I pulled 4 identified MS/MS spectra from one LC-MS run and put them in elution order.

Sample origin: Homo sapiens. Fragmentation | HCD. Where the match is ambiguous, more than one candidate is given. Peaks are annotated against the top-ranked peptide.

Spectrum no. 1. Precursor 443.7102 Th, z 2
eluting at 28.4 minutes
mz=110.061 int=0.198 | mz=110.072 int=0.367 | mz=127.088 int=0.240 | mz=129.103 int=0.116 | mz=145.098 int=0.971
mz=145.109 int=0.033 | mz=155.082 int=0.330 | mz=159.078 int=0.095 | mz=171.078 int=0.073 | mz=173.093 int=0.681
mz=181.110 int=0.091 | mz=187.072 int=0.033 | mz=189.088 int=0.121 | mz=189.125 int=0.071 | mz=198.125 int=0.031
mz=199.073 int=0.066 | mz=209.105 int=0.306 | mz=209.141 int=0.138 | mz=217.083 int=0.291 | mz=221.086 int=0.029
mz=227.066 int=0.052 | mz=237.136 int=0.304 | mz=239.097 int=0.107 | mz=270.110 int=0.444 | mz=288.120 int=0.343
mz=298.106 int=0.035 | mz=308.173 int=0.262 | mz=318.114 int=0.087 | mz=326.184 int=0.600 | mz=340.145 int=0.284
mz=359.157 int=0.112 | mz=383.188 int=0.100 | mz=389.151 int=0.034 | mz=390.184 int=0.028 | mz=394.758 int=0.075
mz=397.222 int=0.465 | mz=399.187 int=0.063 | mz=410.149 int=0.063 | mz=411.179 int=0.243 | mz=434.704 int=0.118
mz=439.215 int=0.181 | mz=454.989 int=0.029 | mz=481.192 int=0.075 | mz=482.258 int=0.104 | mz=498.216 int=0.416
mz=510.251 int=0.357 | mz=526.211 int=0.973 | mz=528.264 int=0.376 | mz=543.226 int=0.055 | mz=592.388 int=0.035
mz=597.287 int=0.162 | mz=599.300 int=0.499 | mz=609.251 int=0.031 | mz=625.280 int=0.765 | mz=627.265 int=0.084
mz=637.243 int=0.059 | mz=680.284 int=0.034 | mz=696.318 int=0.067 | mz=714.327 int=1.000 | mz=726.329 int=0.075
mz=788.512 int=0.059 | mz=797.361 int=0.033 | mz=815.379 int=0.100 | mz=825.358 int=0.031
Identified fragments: 189.125 y2 +VA | 326.184 y3 +H | 397.222 y4 +A | 528.264 y5 +M | 599.300 y6 +A | 714.327 y7 +D | 815.379 y8 +T | 173.093 b2 +AT | 288.120 b3 +D | 359.157 b4 +A | 797.361 b8 | 399.187 b8++ | 308.173 y3-H2O | 696.318 y7-H2O | 155.082 b2-H2O | 270.110 b3-H2O | 543.226 b6-H2O | 680.284 b7-H2O | 390.184 b8-H2O++ | 145.098 a2 | 434.704 precursor-H2O++ | 159.078 internal DA-CO | 181.110 internal AH-CO | 187.072 internal DA | 189.088 internal TD-CO | 199.073 internal TD-H2O | 209.105 internal AH | 209.141 internal HV-CO | 217.083 internal TD | 237.136 internal HV | 318.114 internal DAM | 340.145 internal MAH | 389.151 internal DAMA | 439.215 internal MAHV | 110.072 immonium H
Peptide candidates:
  ATDAMAHVA - 0.99
Intensity explained: 66%

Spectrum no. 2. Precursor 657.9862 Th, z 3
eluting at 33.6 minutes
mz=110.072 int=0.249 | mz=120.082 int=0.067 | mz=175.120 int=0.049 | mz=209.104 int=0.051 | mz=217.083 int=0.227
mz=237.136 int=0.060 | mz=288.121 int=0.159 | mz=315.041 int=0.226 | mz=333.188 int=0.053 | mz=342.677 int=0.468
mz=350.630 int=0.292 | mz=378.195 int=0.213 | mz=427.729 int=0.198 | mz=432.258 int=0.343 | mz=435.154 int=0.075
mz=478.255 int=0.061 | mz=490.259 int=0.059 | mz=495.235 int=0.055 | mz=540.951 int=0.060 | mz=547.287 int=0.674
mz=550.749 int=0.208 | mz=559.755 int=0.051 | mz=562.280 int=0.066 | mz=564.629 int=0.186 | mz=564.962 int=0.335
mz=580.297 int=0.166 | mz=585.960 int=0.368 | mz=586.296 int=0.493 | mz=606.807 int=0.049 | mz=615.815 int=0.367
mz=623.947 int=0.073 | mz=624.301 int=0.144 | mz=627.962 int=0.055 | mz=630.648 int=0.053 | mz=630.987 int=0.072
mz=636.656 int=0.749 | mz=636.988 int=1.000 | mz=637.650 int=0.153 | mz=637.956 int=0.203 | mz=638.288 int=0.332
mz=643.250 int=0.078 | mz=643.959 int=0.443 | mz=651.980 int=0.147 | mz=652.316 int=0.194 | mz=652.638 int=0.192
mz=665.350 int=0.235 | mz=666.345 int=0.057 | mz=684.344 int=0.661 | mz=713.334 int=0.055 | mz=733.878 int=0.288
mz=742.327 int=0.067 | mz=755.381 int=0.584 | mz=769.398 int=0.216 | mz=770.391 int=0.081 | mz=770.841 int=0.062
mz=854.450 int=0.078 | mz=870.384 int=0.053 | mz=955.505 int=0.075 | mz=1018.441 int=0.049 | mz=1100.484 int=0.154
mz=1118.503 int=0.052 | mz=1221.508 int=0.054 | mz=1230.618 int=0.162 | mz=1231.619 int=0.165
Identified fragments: 175.120 y1 +R | 333.188 y3 +SA | 432.258 y4 +V | 547.287 y5 +D | 684.344 y6 +H | 342.677 y6++ | 755.381 y7 +A | 378.195 y7++ | 854.450 y8 +V | 427.729 y8++ | 955.505 y9 +T | 478.255 y9++ | 580.297 y11++ +GF | 1230.618 y12 +A | 615.815 y12++ | 665.350 y13++ +V | 733.878 y14++ +H | 769.398 y15++ +A | 562.280 y16+++ +M(ox) | 585.960 y17+++ +A | 624.301 y18+++ +D | 217.083 b2 +TD | 288.121 b3 +A | 435.154 b4 +M(ox) | 643.250 b6 +AH | 742.327 b7 +V | 870.384 b9 +AG | 1118.503 b11 +FT | 559.755 b11++ | 713.334 b14++ +VAH | 770.841 b15++ +D | 666.345 y6-H2O | 606.807 y12-H2O++ | 1100.484 b11-H2O | 550.749 b11-H2O++ | 636.656 precursor-CH4SO+++ | 651.980 precursor-H2O+++ | 652.316 precursor-NH3+++ | 209.104 internal AH | 237.136 internal HV | 110.072 immonium H | 120.082 immonium F | 586.296 y17+++ M+1 | 636.988 precursor-CH4SO+++ M+1 | 1231.619 y12 M+1
Peptide candidates:
  TDAM(ox)AHVAGFTVAHDVSAR - 0.99
Intensity explained: 77%

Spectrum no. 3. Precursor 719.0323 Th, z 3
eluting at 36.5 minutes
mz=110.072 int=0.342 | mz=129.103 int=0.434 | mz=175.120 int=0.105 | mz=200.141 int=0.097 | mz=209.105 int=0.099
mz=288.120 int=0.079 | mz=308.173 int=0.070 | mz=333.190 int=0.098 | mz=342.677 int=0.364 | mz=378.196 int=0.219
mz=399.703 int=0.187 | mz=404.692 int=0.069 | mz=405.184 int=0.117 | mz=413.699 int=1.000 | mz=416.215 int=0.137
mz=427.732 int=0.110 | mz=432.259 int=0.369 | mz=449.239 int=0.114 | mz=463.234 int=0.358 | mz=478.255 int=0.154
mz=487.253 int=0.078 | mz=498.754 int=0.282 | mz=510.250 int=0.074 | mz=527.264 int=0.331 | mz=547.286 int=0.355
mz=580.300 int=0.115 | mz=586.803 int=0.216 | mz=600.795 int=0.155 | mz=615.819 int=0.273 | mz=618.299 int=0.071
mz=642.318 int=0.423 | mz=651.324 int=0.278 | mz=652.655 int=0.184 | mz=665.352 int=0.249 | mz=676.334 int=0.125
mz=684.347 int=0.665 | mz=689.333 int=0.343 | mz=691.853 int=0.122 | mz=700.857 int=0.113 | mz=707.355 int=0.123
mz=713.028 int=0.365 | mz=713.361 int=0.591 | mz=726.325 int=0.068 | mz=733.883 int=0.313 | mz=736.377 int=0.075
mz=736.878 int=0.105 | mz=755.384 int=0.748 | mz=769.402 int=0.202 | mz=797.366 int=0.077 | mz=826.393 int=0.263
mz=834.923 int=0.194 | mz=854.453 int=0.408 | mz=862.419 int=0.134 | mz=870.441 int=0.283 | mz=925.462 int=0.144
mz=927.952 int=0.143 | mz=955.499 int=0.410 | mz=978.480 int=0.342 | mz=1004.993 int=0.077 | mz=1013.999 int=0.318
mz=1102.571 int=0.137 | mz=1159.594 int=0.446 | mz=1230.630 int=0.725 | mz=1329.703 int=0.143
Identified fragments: 175.120 y1 +R | 333.190 y3 +SA | 432.259 y4 +V | 547.286 y5 +D | 684.347 y6 +H | 342.677 y6++ | 755.384 y7 +A | 378.196 y7++ | 854.453 y8 +V | 427.732 y8++ | 955.499 y9 +T | 478.255 y9++ | 1102.571 y10 +F | 1159.594 y11 +G | 580.300 y11++ | 1230.630 y12 +A | 615.819 y12++ | 1329.703 y13 +V | 665.352 y13++ | 733.883 y14++ +H | 769.402 y15++ +A | 834.923 y16++ +M | 870.441 y17++ +A | 927.952 y18++ +D | 978.480 y19++ +T | 652.655 y19+++ | 1013.999 y20++ +A | 676.334 y20+++ | 200.141 b2 +KA | 416.215 b4 +TD | 487.253 b5 +A | 618.299 b6 +M | 689.333 b7 +A | 826.393 b8 +H | 413.699 b8++ | 925.462 b9 +V | 463.234 b9++ | 498.754 b10++ +A | 527.264 b11++ +G | 600.795 b12++ +F | 651.324 b13++ +T | 700.857 b14++ +V | 736.377 b15++ +A | 862.419 b17++ +HD | 1004.993 y20-H2O++ | 404.692 b8-H2O++ | 405.184 b8-NH3++ | 642.318 b13-H2O++ | 691.853 b14-H2O++ | 713.028 precursor-H2O+++ | 713.361 precursor-NH3+++ | 209.105 internal AH | 288.120 internal ATD | 308.173 internal AHV | 110.072 immonium H | 736.878 b15++ M+1
Peptide candidates:
  KATDAMAHVAGFTVAHDVSAR - 0.99
Intensity explained: 92%

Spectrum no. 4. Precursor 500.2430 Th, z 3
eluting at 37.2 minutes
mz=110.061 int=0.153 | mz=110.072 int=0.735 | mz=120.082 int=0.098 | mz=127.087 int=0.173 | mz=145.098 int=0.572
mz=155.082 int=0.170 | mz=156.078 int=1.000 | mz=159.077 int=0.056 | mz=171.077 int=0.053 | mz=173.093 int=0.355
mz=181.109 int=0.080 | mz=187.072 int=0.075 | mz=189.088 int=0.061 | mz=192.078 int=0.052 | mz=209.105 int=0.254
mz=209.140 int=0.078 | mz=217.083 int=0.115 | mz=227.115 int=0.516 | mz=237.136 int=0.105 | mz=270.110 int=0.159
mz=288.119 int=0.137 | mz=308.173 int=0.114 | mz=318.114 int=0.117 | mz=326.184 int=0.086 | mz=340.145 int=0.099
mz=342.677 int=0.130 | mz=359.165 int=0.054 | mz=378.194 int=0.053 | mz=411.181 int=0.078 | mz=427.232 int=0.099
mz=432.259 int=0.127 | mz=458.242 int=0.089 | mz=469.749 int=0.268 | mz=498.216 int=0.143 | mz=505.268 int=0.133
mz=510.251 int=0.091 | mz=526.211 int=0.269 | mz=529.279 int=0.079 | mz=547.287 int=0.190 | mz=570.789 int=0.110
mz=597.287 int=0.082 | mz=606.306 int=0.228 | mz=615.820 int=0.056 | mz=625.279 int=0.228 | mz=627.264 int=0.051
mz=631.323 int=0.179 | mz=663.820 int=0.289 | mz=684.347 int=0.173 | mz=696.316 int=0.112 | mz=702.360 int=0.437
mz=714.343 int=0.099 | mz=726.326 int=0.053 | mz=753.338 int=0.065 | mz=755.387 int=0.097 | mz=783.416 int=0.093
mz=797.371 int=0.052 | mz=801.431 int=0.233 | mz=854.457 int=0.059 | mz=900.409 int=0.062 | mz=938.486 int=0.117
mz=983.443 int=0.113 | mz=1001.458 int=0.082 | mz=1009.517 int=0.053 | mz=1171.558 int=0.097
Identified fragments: 156.078 y1 +H | 227.115 y2 +A | 326.184 y3 +V | 427.232 y4 +T | 631.323 y6 +GF | 702.360 y7 +A | 801.431 y8 +V | 938.486 y9 +H | 469.749 y9++ | 505.268 y10++ +A | 570.789 y11++ +M | 606.306 y12++ +A | 663.820 y13++ +D | 714.343 y14++ +T | 173.093 b2 +AT | 288.119 b3 +D | 797.371 b8 | 209.105 y2-H2O | 308.173 y3-H2O | 684.347 y7-H2O | 342.677 y7-H2O++ | 783.416 y8-H2O | 155.082 b2-H2O | 270.110 b3-H2O | 145.098 a2 | 159.077 internal DA-CO | 187.072 internal DA | 189.088 internal TD-CO | 209.140 internal HV-CO | 217.083 internal TD | 237.136 internal HV | 318.114 internal DAM | 340.145 internal MAH | 411.181 internal AMAH | 110.072 immonium H | 120.082 immonium F
Peptide candidates:
  ATDAMAHVAGFTVAH - 0.99
Intensity explained: 73%